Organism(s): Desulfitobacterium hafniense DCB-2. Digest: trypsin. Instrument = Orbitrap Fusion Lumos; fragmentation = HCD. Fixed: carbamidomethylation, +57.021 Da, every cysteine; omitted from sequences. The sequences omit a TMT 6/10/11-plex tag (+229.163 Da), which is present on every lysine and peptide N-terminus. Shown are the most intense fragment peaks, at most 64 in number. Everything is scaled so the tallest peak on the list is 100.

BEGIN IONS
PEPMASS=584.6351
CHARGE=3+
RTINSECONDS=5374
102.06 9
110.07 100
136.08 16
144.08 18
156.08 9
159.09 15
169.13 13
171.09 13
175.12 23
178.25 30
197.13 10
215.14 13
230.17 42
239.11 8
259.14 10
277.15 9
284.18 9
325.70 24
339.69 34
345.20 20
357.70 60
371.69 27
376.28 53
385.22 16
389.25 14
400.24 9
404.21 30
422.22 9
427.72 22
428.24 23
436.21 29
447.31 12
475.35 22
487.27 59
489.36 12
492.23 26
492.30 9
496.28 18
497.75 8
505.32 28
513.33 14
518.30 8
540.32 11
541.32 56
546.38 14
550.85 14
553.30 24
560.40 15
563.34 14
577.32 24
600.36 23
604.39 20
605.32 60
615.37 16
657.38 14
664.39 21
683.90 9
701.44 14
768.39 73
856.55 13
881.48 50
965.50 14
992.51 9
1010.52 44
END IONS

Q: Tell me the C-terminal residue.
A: R, that is, arginine.

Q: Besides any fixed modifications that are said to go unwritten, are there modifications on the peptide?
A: Yes. What should be reported: oxidation on M2.

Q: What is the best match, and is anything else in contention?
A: DM[Oxidation]LHEIYSELTR
How sure: 99%
Next best: none

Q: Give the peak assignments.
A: 175.12: y1+ | 389.25: y3+ | 518.30: y4+ | 768.39: y6+ | 881.48: y7+ | 1010.52: y8+ | 345.20: b1+ | 492.23: b2+ | 605.32: b3+ | 371.69: b4++ | 436.21: b5++ | 259.14: y2-NH3+ | 992.51: y8-H2O+ | 428.24: b2-CH4SO+ | 541.32: b3-CH4SO+ | 577.32: a3+ | 102.06: Imm-E | 110.07: Imm-H | 136.08: Imm-Y | 230.17: tag ion
Probably mixed in: VYATWDSPVEK, charge 3, m/z 584.99; its peaks: 376.28: y1+ | 492.30: b2+ | 505.32: y2+ | 563.34: b3+ | 604.39: y3+ | 664.39: b4+ | 701.44: y4+ | 965.50: b6+